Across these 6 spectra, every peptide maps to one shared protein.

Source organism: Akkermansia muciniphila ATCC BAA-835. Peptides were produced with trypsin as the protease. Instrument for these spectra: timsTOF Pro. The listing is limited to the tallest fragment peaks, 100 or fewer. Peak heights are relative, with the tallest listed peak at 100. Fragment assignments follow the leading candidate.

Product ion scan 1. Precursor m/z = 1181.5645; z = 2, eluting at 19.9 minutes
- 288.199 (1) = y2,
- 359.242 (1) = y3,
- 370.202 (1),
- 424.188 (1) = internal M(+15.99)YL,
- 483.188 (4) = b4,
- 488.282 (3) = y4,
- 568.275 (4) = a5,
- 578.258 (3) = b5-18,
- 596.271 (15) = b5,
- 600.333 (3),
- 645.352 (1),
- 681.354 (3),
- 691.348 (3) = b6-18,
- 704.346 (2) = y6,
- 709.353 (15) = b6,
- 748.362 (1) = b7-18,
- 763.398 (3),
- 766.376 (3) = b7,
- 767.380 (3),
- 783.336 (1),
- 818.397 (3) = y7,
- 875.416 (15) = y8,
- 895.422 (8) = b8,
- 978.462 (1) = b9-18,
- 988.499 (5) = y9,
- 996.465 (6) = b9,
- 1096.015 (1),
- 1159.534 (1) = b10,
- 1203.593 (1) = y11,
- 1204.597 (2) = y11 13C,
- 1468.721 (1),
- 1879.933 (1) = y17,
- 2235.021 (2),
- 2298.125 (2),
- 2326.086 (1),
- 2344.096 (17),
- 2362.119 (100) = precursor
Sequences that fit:
1. TAM(+15.99)YLLGETYTNLGNTDEAIR: very strong, 99%

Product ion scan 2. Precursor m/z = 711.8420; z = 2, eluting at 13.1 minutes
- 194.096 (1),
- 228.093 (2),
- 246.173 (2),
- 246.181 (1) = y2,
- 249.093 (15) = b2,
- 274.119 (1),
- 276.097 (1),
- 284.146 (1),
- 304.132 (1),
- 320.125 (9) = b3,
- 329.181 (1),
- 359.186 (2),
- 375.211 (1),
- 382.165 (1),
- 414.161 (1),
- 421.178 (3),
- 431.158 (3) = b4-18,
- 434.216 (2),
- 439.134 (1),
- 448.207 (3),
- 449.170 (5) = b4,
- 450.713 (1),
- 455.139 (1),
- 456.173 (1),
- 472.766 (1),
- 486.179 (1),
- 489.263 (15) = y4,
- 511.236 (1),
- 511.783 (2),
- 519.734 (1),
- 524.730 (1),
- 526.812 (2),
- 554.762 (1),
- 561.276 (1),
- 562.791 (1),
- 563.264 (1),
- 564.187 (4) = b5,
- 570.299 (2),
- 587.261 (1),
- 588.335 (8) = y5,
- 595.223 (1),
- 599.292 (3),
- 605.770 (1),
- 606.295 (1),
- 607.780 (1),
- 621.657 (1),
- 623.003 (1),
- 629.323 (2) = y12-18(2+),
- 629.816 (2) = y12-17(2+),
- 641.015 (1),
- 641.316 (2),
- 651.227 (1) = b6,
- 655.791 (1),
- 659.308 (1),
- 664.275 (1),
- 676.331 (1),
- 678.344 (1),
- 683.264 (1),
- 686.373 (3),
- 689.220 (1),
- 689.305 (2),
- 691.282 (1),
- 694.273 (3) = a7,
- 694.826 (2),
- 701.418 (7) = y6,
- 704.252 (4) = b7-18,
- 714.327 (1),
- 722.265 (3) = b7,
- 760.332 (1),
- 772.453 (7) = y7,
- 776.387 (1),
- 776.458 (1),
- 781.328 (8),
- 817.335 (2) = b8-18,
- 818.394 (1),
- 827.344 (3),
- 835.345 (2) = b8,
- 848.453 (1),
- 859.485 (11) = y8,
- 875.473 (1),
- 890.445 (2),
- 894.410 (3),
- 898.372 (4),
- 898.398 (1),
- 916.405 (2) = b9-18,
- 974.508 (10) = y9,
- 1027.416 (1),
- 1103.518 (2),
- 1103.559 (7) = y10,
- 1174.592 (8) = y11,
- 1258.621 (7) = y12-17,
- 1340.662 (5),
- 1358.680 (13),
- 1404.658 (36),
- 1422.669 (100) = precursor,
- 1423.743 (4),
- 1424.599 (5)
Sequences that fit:
1. M(+15.99)TAEDSALVNEVK: very strong, 99%

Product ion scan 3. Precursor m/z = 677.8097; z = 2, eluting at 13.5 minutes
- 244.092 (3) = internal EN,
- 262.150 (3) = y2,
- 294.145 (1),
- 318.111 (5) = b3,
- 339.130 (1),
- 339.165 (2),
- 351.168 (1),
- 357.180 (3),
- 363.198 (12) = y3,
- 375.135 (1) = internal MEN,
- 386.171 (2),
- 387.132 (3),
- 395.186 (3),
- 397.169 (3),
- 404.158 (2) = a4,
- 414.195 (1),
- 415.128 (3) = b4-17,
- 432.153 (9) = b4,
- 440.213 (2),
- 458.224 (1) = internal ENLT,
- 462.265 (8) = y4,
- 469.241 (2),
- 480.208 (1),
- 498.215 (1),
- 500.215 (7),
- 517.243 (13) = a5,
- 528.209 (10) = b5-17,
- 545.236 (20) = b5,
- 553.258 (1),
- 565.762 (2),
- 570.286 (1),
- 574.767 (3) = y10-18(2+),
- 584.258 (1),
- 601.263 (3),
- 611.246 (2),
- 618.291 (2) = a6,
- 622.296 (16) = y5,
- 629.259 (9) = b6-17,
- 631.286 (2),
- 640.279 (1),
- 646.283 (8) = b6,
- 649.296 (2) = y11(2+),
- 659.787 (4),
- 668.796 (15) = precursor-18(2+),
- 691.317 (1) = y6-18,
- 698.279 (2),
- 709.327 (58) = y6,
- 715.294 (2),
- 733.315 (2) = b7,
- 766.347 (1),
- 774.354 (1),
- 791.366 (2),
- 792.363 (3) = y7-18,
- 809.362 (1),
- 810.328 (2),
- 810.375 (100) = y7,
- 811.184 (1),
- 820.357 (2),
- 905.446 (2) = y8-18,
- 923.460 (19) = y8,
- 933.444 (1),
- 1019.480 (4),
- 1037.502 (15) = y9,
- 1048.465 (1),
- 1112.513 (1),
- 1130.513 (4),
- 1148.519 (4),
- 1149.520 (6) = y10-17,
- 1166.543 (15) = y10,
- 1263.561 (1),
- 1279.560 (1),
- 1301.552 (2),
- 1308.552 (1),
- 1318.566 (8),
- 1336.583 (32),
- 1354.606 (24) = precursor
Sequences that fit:
1. GMENLTSC(+57.02)VTSR: very strong, 99%

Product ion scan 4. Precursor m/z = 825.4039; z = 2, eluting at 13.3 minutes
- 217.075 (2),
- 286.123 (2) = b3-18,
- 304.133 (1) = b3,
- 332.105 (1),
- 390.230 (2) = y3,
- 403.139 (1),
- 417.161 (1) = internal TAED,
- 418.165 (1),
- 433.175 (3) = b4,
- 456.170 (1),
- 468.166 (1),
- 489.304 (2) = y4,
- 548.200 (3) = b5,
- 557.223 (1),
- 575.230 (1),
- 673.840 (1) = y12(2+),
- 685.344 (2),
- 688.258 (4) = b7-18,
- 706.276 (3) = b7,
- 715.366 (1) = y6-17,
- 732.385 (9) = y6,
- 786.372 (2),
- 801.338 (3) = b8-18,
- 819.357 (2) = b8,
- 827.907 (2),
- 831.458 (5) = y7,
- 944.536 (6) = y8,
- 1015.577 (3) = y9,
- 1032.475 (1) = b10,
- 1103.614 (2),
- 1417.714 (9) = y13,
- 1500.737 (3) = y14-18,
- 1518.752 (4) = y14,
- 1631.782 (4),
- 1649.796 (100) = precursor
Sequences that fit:
1. MTAEDSALVNEVKDK: very strong, 99%

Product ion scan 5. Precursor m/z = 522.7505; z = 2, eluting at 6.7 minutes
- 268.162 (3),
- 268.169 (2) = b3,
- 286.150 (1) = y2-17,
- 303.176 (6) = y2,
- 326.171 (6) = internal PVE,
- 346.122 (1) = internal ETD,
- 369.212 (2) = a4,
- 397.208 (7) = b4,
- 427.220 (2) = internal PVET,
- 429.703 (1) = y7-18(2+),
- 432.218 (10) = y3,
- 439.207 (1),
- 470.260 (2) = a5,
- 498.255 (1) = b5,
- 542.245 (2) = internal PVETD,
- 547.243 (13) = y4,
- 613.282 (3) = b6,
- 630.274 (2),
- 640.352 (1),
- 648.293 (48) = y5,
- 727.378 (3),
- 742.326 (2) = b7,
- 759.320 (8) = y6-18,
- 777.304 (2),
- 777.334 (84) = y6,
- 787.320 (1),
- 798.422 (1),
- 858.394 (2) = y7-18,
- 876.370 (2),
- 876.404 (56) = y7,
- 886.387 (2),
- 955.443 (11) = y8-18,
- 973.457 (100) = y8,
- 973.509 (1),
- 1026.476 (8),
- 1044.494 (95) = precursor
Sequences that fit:
1. APVETDEQR: very strong, 99%

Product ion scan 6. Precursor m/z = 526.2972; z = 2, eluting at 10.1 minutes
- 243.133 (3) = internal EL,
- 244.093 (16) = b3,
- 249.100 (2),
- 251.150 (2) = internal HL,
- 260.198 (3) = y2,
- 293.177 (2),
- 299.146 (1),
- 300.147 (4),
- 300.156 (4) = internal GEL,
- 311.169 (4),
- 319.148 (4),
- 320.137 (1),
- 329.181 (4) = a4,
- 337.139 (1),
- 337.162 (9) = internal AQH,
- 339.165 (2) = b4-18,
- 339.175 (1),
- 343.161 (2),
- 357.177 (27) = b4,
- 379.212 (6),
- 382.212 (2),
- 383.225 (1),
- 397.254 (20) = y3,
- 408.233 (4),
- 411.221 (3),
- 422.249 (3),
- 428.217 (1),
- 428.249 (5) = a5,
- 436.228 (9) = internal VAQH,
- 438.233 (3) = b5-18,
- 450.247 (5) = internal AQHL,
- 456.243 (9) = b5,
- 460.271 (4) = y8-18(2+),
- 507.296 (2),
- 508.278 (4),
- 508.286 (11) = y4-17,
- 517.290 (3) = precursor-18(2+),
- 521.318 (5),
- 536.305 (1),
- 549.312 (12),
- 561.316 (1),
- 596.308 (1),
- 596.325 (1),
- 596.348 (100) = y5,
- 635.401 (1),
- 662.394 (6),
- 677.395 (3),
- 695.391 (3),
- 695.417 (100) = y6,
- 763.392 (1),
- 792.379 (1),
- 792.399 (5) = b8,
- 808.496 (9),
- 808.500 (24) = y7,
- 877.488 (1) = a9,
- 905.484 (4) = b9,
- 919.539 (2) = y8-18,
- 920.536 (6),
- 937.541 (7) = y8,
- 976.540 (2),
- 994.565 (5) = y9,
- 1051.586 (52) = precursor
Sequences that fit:
1. GGELVAQHLK: very strong, 99%

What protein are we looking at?
Tetratricopeptide TPR_2 repeat protein (Amuc_0544, B2UP12).

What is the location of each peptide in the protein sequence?
GMENLTSCVTSR (178-189), GGELVAQHLK (396-405), TAMYLLGETYTNLGNTDEAIR (497-517), APVETDEQR (777-785), MTAEDSALVNEVK (1032-1044), MTAEDSALVNEVKDK (1032-1046).

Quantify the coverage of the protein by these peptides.
6% of the sequence (67 out of 1077 residues).